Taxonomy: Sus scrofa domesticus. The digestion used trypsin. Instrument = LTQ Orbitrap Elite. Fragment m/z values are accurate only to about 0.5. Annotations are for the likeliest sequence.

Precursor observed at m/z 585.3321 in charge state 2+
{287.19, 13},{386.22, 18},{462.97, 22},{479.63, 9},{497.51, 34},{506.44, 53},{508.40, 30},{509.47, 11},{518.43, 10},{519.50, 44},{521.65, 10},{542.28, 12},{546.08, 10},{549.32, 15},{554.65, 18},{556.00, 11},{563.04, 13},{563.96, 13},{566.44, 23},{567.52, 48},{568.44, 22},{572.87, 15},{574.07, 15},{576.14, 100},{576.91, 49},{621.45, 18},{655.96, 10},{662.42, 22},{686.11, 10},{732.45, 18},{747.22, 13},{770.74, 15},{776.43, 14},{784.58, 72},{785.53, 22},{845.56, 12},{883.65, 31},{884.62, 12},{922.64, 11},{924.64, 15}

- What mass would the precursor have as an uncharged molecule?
  Neutral mass = 2 × (m/z − 1.00728) = 1168.650 Da.

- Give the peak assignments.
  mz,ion
508.40,y4
621.45,y5 +I
784.58,y6 +Y
883.65,y7 +V
506.44,y8^2+ +Q
287.19,b3 +GTQ
386.22,b4 +V
549.32,b5 +Y
662.42,b6 +I
922.64,b8 +FL
576.14,precursor-H2O^2+
509.47,y4 iso1
785.53,y6 iso1
884.62,y7 iso1

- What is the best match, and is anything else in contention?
  #1 GTQVYIFLTK	high, 99%

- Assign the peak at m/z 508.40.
  The annotation at m/z 508.40 is y4, which stands for the last 4 residues (FLTK), charge 1+.